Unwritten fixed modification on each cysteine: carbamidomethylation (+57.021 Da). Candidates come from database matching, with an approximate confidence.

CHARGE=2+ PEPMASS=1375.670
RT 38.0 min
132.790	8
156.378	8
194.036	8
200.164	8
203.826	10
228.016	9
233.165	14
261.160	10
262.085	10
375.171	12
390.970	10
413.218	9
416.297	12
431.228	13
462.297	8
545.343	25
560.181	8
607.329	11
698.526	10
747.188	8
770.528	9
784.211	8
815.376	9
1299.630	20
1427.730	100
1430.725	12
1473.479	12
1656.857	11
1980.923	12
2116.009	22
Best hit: FITCISGEWTQPPQCIATDELRK
Est. probability: 90%
Molecular formula: C120H188N32O38S2; Theoretical neutral mass: 2749.3204 Da
Annotated peaks:
416.297	y3
545.343	y4
1427.730	y12
1656.857	y14
2116.009	y18
261.160	b2
233.165	a2
262.085	internal TC
375.171	internal ITC

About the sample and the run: The sample was digested using trypsin. Mass spectrometer: Q Exactive.